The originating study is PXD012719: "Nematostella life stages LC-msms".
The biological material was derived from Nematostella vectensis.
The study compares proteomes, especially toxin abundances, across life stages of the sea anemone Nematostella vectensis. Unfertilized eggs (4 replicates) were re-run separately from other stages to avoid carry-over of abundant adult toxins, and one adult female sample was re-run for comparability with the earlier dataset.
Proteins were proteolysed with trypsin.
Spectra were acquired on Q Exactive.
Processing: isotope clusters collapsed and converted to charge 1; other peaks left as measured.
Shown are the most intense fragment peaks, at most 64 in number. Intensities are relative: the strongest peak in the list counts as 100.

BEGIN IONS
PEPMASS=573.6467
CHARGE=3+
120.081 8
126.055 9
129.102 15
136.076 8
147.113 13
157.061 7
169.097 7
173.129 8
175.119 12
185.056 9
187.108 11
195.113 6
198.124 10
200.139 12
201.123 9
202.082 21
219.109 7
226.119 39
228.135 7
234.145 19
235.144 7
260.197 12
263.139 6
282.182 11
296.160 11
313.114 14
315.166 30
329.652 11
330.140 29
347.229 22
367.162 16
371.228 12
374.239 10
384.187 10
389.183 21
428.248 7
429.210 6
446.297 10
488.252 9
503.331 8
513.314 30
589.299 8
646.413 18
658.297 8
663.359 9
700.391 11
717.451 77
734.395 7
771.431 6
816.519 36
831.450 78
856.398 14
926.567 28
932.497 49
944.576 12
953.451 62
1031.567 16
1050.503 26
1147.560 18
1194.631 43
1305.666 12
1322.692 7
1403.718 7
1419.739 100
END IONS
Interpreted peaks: 136.076 Imm-Y | 169.097 b2-H2O+ | 175.119 y1+ | 187.108 b2+ | 200.139 y3-NH3++ | 282.182 b3-H2O+ | 389.183 PQY internal | 488.252 PQYV internal | 503.331 y4+ | 589.299 y10-NH3++ | 663.359 y5+ | 734.395 y6+ | 831.450 y7+ | 932.497 y8+ | 1031.567 y9+ | 1194.631 y10+ | 1305.666 y11-NH3+ | 1322.692 y11+ | 1419.739 y12+
Hits: {"VSLPQYVTPAC[Carbamidomethyl]SIKR": 0.99}
Modified residues: carbamidomethylation on C11 | Calculated mass: 1717.9185 Da | Precursor mass error: -0.1 ppm | Share of listed intensity explained: 36% | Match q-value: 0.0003 | Source protein: Angiotensin-converting enzyme (NEMVEDRAFT_v1g240958, A7RVF2) | Location: 31-45 | Organism: Nematostella vectensis | Order not shown by the fragments: V1-S2, S12-K14